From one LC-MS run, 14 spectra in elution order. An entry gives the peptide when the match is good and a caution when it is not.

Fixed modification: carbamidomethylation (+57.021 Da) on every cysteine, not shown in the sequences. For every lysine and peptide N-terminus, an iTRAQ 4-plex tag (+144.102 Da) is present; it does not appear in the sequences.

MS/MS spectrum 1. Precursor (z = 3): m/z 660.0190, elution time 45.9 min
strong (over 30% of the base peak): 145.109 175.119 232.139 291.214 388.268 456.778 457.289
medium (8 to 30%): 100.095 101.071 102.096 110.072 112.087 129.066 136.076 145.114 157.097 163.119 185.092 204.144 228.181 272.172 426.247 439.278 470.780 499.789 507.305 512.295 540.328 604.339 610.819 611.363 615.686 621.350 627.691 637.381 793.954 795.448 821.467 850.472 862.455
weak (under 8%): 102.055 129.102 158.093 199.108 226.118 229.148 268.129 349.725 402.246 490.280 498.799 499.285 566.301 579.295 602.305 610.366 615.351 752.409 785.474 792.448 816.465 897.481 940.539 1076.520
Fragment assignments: 110.07: imm. H, 145.11: tag ion, 204.14: a1, 229.15: y3-H2O++, 232.14: b1, 291.21: y1, 388.27: y2, 402.25: b5++, 457.29: y3-H2O, 470.78: b6++, 512.30: b7-H3PO4++, 604.34: b9-H3PO4++, 785.47: b5-H2O, 940.54: b6
Putative peptide: SPTKTHT(+79.97)PSPTSPK, probability 0.80; SPTKTHTPSPTS(+79.97)PK, probability 0.15
The fragments leave the site open.
Neutral mass: 1977.035 Da

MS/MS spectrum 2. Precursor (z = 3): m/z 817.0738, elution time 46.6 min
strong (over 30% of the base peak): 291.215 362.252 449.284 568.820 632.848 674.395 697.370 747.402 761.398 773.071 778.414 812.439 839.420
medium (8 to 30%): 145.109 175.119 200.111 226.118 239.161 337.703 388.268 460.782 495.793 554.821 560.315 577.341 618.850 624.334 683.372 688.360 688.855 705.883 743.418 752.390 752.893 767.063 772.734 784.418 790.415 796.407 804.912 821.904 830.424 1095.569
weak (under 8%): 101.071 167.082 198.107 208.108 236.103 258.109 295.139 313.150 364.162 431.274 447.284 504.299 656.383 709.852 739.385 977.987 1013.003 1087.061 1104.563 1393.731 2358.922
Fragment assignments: 101.07: imm. Q, 145.11: tag ion, 226.12: int(PQ), 258.11: int(EQ), 291.22: y1, 295.14: int(PQS-H2O), 313.15: int(PQS), 337.70: y5++, 362.25: y2, 431.27: y3-H2O, 449.28: y3, 460.78: b5++, 504.30: b6++, 560.32: y4-NH3, 568.82: b7++, 577.34: y4, 624.33: b8-NH3++, 632.85: b8++, 656.38: y5-H2O, 674.40: y5, 688.36: b9-H2O++, 688.86: b9-NH3++, 697.37: b9++, 743.42: y6-H3PO4, 752.39: b10-H2O++, 752.89: b10-NH3++, 761.40: b10++, 784.42: precursor-H3PO4+++, 796.41: b11-NH3++, 804.91: b11++, 839.42: b12-H3PO4++, 1393.73: b9
Putative peptide: RAFKESEQEQSS(+79.97)PQSAK, probability 0.99
Neutral mass: 2448.200 Da | Residues the ladder does not order: R1-E5

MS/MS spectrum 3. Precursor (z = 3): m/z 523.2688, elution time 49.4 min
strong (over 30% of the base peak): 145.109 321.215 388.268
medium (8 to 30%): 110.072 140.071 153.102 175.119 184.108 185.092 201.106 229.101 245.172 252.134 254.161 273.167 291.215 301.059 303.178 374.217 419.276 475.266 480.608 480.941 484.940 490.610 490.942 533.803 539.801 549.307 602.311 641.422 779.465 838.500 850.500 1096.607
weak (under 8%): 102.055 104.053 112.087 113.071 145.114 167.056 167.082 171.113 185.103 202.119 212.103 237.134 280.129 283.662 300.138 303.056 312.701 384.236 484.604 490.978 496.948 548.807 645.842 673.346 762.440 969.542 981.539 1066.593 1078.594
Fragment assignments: 104.05: imm. M, 112.09: imm. R-NH3, 145.11: tag ion, 245.17: a1, 273.17: b1, 291.22: y1, 300.14: int(PMA), 312.70: y4-NH3++, 321.22: y4++, 374.22: b2, 388.27: y2, 490.61: precursor-H3PO4+++, 490.94: precursor-H3PO4+++ 13C, 548.81: y9-H3PO4++, 602.31: b4, 641.42: y4, 673.35: b5, 1096.61: y9-H3PO4
Putative peptide: QTPMASS(+79.97)PRPK, probability 0.95
Neutral mass: 1566.785 Da | Residues the ladder does not order: P3-M4, S6-S7, P8-R9

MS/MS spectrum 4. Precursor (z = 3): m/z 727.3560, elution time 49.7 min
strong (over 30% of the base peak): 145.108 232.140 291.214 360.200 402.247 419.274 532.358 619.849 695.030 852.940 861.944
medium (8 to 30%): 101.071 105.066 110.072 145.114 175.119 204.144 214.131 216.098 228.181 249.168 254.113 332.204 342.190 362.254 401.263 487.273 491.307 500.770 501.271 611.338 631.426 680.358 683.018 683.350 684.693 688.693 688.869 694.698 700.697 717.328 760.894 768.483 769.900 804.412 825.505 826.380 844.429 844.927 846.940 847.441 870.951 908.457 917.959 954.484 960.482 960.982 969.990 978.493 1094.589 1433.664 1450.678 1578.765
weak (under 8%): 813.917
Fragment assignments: 101.07: imm. Q, 110.07: imm. H, 145.11: tag ion, 204.14: a1, 214.13: int(RG), 232.14: b1, 291.21: y1, 332.20: a2, 342.19: b2-H2O, 360.20: b2, 401.26: y2-H2O, 402.25: y2-NH3, 419.27: y2, 491.31: y7++, 532.36: y3, 611.34: y9-NH3++, 619.85: y9++, 631.43: y4, 694.70: precursor-H3PO4+++, 695.03: precursor-H3PO4+++ 13C, 768.48: y5, 769.90: y13-H3PO4++, 825.51: y6, 861.94: y15-H3PO4++
Putative peptide: SQPSSGSS(+79.97)PCRGHVLQK, probability 0.45; SQPSS(+79.97)GSSPCRGHVLQK, probability 0.35; SQPSSGS(+79.97)SPCRGHVLQK, probability 0.10; SQPS(+79.97)SGSSPCRGHVLQK, probability 0.05
The fragments leave the site open.
Neutral mass: 2179.046 Da

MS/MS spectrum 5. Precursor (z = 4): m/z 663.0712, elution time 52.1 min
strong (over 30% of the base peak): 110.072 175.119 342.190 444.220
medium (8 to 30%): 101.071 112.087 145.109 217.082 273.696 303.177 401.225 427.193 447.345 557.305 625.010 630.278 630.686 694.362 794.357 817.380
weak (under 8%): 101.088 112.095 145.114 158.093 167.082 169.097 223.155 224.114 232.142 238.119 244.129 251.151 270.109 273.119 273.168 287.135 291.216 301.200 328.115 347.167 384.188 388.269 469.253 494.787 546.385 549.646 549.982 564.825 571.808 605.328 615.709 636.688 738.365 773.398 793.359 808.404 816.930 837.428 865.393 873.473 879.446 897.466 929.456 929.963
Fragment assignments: 101.07: imm. Q, 110.07: imm. H, 112.09: imm. R-NH3, 145.11: tag ion, 158.09: y1-NH3, 169.10: int(PA), 175.12: y1, 223.16: int(HI-CO), 251.15: int(HI), 270.11: int(PGD), 273.12: y2-NH3, 273.17: b1, 342.19: b2-H3PO4, 347.17: y3, 427.19: y4-NH3, 444.22: y4, 557.31: y5, 694.36: y6, 808.40: y7, 879.45: y8
Putative peptide: QS(+79.97)PALQHRPM(+15.99)GQAQANHIPGDR, probability 0.90
Neutral mass: 2648.256 Da | Residues the ladder does not order: S2-Q14, G20-D21

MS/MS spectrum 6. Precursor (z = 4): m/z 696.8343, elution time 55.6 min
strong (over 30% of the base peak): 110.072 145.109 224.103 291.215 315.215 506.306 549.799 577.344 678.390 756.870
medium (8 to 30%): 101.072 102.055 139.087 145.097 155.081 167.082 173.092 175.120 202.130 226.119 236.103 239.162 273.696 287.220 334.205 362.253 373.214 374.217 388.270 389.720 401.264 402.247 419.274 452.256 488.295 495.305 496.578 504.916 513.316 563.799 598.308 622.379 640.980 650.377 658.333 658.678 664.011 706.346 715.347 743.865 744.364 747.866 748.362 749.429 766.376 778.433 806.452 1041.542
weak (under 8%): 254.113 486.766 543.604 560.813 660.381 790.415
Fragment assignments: 101.07: imm. Q, 102.06: imm. E, 110.07: imm. H, 145.10: int(AT-CO), 145.11: tag ion, 155.08: int(GP), 173.09: int(AT), 202.13: b1, 226.12: int(PGA), 287.22: a2, 291.22: y1, 315.22: b2, 389.72: b6++, 401.26: y2-H2O, 402.25: y2-NH3, 419.27: y2, 452.26: y8++, 486.77: y9-H2O++, 488.30: y3-H2O, 495.31: b4-H2O, 506.31: y3, 513.32: b4, 563.80: b10++, 577.34: y4, 598.31: b11-H3PO4++, 622.38: a5, 650.38: b5, 660.38: y5-H2O, 678.39: y5, 706.35: b13-H3PO4++, 749.43: y6, 756.87: b14-H3PO4++, 778.43: b6, 806.45: y7
Putative peptide: GLPTHQGPGHS(+79.97)SETPSSPGATASQK, probability 0.70; GLPTHQGPGHSSET(+79.97)PSSPGATASQK, probability 0.10; GLPTHQGPGHSS(+79.97)ETPSSPGATASQK, probability 0.10
The fragments leave the site open.
Neutral mass: 2783.308 Da

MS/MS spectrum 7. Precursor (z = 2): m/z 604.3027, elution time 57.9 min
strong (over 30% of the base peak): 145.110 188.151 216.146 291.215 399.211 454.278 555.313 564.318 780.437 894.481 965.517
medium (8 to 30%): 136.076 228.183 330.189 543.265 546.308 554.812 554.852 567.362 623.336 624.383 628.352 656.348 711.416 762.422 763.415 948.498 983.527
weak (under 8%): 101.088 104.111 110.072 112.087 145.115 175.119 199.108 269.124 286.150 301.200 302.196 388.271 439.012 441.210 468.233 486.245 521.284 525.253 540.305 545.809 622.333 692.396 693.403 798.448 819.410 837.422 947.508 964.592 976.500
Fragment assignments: 136.08: imm. Y, 145.11: tag ion, 188.15: a1, 216.15: b1, 291.22: y1, 302.20: a2, 330.19: b2, 399.21: b3-H3PO4, 454.28: y2, 486.25: b4-H3PO4, 543.27: b5-H3PO4, 555.31: precursor-H3PO4++, 567.36: y3, 624.38: y4, 656.35: b6-H3PO4, 693.40: y5-H2O, 711.42: y5, 780.44: y6-H3PO4, 819.41: b7-H3PO4, 894.48: y7-H3PO4
Putative peptide: ANS(+79.97)SGLYK, probability 0.98
Neutral mass: 1206.591 Da | Residues the ladder does not order: none

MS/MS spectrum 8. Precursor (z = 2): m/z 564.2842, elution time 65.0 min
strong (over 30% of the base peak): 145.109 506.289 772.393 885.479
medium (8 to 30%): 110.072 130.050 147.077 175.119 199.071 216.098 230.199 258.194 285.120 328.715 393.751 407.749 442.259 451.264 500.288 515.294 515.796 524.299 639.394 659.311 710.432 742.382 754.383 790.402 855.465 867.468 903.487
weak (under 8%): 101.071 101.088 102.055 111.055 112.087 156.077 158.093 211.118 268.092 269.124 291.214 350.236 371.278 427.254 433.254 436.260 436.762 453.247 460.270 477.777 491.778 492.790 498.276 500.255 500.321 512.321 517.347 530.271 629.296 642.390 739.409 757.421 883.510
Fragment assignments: 101.07: imm. Q, 102.06: imm. E, 112.09: imm. R-NH3, 130.05: y1-NH3, 145.11: tag ion, 147.08: y1, 216.10: y2-H3PO4, 230.20: a1, 258.19: b1, 328.72: b4++, 371.28: b2, 407.75: b6++, 442.26: b7-H3PO4++, 500.32: b3, 515.29: precursor-H3PO4++, 515.80: precursor-H3PO4++ 13C, 530.27: y5-H3PO4, 639.39: b4-NH3, 659.31: y6-H3PO4, 710.43: b5-NH3, 772.39: y7-H3PO4, 883.51: b7-H3PO4
Putative peptide: ILERASS(+79.97)Q, probability 0.98
Neutral mass: 1126.554 Da | Residues the ladder does not order: A5-S6

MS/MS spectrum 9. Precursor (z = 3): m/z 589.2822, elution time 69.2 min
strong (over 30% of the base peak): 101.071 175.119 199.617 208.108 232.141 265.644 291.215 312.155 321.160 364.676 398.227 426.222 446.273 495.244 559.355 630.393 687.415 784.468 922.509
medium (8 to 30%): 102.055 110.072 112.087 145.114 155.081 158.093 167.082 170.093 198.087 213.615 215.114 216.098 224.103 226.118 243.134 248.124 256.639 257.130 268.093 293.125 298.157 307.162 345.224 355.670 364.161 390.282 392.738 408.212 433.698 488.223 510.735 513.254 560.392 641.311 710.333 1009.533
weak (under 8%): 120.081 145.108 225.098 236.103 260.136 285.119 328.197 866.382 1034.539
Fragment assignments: 101.07: imm. Q, 110.07: imm. H, 112.09: imm. R-NH3, 145.11: tag ion, 155.08: int(PG), 158.09: y1-NH3, 175.12: y1, 198.09: int(SQ-H2O), 213.62: b3++, 215.11: y2-NH3, 216.10: int(SQ), 225.10: int(SH), 226.12: int(PGA), 232.14: y2, 248.12: b4-H2O++, 257.13: b4++, 312.16: b5-H2O++, 321.16: b5++, 328.20: y3-NH3, 345.22: y3, 355.67: b6-H2O++, 364.68: b6++, 392.74: y8++, 398.23: a3, 408.21: b3-H2O, 426.22: b3, 446.27: y4, 495.24: b4-H2O, 513.25: b4, 559.36: y5, 630.39: y6, 641.31: b5, 687.42: y7, 710.33: b6-H2O, 784.47: y8
Putative peptide: GSHSQSSS(+79.97)PGALTLGR, probability 0.85; GSHSQSS(+79.97)SPGALTLGR, probability 0.10
The fragments leave the site open.
Neutral mass: 1764.825 Da | Residues the ladder does not order: G1-H3, S7-S8

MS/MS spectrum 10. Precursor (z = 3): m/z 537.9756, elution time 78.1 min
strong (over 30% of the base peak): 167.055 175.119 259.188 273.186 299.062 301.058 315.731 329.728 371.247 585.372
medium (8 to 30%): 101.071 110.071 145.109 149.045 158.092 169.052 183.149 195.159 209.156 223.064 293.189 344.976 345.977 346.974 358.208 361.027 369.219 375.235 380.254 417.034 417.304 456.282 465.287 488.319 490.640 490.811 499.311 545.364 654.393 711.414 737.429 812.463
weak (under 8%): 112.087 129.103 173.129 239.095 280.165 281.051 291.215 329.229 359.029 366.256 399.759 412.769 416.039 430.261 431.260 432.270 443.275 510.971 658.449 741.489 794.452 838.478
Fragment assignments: 101.07: imm. Q, 112.09: imm. R-NH3, 145.11: tag ion, 158.09: y1-NH3, 175.12: y1, 209.16: b1++, 273.19: b2++, 293.19: y5++, 329.73: b3++, 358.21: y3-NH3, 371.25: b4-H2O++, 375.24: y3, 380.25: b4++, 417.30: b1, 465.29: b6-H3PO4++, 488.32: y4, 545.36: b2, 585.37: y5, 654.39: y6-H3PO4, 658.45: b3, 741.49: b4-H2O
Putative peptide: KQITTS(+79.97)PITVR, probability 0.90
Neutral mass: 1610.905 Da | Residues the ladder does not order: T5-S6, T9-V10

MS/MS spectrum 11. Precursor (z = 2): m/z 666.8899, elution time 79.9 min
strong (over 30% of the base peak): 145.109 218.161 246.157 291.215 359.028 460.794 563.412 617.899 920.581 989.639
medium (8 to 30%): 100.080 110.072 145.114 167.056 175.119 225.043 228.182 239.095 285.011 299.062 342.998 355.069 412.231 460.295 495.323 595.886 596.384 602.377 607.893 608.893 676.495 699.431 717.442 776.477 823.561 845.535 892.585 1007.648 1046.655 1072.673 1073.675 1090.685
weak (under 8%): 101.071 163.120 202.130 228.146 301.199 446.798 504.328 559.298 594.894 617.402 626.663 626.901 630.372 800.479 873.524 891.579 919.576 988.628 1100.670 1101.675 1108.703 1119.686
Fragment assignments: 145.11: tag ion, 218.16: a1, 246.16: b1, 291.22: y1, 412.23: b3-H3PO4, 446.80: y5-H3PO4++, 495.32: y6-H3PO4++, 559.30: b4-H3PO4, 563.41: y2, 617.90: precursor-H3PO4++, 676.50: y3, 823.56: y4, 892.59: y5-H3PO4, 989.64: y6-H3PO4
Putative peptide: TPS(+79.97)FLKK, probability 0.99
Neutral mass: 1331.765 Da | Residues the ladder does not order: P2-S3

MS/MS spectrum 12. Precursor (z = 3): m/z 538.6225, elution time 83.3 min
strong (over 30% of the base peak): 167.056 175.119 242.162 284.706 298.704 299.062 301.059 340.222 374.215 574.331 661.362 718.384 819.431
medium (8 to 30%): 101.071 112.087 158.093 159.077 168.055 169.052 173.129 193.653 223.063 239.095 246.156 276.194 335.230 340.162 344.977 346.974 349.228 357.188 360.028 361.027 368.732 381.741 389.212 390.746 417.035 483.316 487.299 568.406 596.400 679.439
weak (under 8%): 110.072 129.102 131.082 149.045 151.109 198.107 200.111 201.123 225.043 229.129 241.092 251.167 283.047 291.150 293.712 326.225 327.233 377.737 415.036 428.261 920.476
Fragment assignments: 101.07: imm. Q, 112.09: imm. R-NH3, 131.08: int(TG-CO), 151.11: b1++, 158.09: y1-NH3, 159.08: int(TG), 173.13: int(SI-CO), 175.12: y1, 201.12: int(SI), 229.13: y2-NH3, 242.16: b3-H3PO4++, 246.16: y2, 291.15: b3++, 298.70: b4-H3PO4++, 349.23: b5-H3PO4++, 357.19: y3-NH3, 374.22: y3, 389.21: b5-H2O++, 428.26: b7-H3PO4++, 483.32: b3-H3PO4, 487.30: y4, 574.33: y5, 596.40: b4-H3PO4, 661.36: y6, 718.38: y7, 819.43: y8, 920.48: y9
Putative peptide: RLS(+79.97)LTTGSSIQAR, probability 0.99
Neutral mass: 1612.846 Da | Residues the ladder does not order: L2-S3

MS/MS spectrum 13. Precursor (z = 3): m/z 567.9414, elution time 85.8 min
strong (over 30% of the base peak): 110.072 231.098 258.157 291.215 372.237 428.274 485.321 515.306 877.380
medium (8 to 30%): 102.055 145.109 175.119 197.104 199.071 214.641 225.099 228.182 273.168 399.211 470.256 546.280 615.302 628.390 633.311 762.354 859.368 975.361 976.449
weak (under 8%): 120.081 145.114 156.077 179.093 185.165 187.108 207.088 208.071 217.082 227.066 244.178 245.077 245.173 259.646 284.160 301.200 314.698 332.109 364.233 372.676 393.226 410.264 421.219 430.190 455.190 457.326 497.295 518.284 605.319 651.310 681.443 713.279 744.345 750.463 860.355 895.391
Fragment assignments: 102.06: imm. E, 110.07: imm. H, 120.08: imm. F, 145.11: tag ion, 197.10: int(SH-CO), 199.07: int(SE-H2O), 207.09: int(SH-H2O), 214.64: y2++, 217.08: int(SE), 225.10: int(SH), 227.07: int(ED-H2O), 245.08: int(ED), 245.17: a1, 258.16: y3++, 273.17: b1, 291.22: y1, 314.70: y4++, 332.11: int(SED), 364.23: y5++, 399.21: b3-H3PO4, 410.26: y2-H2O, 428.27: y2, 497.30: y3-H2O, 515.31: y3, 546.28: b4-H3PO4, 628.39: y4, 633.31: b5-H3PO4, 713.28: b5-H2O, 762.35: b6-H3PO4, 877.38: b7-H3PO4, 975.36: b7, 976.45: b8-H3PO4
Putative peptide: QGS(+79.97)FSEDVISHK, probability 0.98
Neutral mass: 1700.802 Da | Residues the ladder does not order: G2-D7

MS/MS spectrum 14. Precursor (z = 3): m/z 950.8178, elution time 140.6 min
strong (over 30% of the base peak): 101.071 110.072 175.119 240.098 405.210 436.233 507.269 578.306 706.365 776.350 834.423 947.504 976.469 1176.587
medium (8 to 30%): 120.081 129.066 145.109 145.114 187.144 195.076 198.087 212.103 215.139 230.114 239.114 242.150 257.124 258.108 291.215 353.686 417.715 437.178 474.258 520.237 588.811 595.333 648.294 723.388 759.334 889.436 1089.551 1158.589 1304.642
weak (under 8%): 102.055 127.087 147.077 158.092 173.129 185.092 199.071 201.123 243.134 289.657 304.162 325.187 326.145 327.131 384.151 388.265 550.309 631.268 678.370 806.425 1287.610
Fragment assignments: 101.07: imm. Q, 102.06: imm. E, 145.11: tag ion, 158.09: y1-NH3, 173.13: int(SI-CO), 175.12: y1, 187.14: int(TL-CO), 201.12: int(SI), 212.10: int(QT-H2O), 215.14: int(TL), 230.11: int(QT), 240.10: int(EQ-H2O), 242.15: int(QL), 243.13: int(LE), 257.12: int(QQ), 258.11: int(EQ), 304.16: y2, 405.21: y3, 436.23: b2, 507.27: b3, 520.24: y4, 550.31: a4, 578.31: b4, 631.27: y5-NH3, 648.29: y5, 678.37: a5, 706.37: b5, 759.33: y6-NH3, 776.35: y6, 806.43: a6, 834.42: b6, 889.44: y7, 947.50: b7, 976.47: y8, 1089.55: y9, 1176.59: y10, 1287.61: y11-NH3, 1304.64: y11
Putative peptide: YQAAQQLQTLEQQSISLQQDTER, probability 0.99
Neutral mass: 2849.432 Da | Residues the ladder does not order: Y1-Q2, Q8-Q12

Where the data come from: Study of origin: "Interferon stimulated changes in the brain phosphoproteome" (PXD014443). Material from Mus musculus was analysed. Recorded for this sample: material: primary astrocytes; extract: singly phosphorylated peptides; fraction: 2. Protease for the digest: trypsin. Tandem mass spectra were obtained on Q Exactive.